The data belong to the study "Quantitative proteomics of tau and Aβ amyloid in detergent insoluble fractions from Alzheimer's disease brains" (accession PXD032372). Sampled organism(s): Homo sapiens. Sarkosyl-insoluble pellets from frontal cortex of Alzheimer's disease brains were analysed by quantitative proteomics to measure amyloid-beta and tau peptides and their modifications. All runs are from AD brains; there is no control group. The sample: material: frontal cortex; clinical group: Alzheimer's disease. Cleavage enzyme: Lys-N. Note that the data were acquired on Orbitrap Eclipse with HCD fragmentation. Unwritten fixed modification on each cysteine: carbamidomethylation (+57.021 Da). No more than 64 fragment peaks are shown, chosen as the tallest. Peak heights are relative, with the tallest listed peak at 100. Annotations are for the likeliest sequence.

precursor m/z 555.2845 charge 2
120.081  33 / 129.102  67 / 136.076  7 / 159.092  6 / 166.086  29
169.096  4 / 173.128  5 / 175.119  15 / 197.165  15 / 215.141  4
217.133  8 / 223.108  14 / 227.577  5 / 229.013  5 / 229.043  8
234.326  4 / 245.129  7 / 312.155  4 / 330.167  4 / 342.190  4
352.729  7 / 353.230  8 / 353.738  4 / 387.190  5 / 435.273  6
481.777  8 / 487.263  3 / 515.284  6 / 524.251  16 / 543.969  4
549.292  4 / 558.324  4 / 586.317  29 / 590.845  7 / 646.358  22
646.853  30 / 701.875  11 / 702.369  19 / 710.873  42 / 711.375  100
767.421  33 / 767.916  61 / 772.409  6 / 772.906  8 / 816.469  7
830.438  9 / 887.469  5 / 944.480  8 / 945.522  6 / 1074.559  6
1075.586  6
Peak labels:
ion	m/z
y1	166.086
y2	223.108
y5	524.251
b5	515.284
b6	586.317
b7 2+	342.190
b8	830.438
b9	887.469
b10	944.480
a6	558.324
internal-TDVA	387.190
immonium F	120.081
Candidate: KTDVAAPFGGF
Posterior probability: 0.99
Modifications: none; Elemental formula: C52H76N12O15; Error: -0.8 ppm; Intensity explained: 22%; Cleavages seen: 6 of 10; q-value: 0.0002; Organism: Homo sapiens; Order taken from the database: K1-A5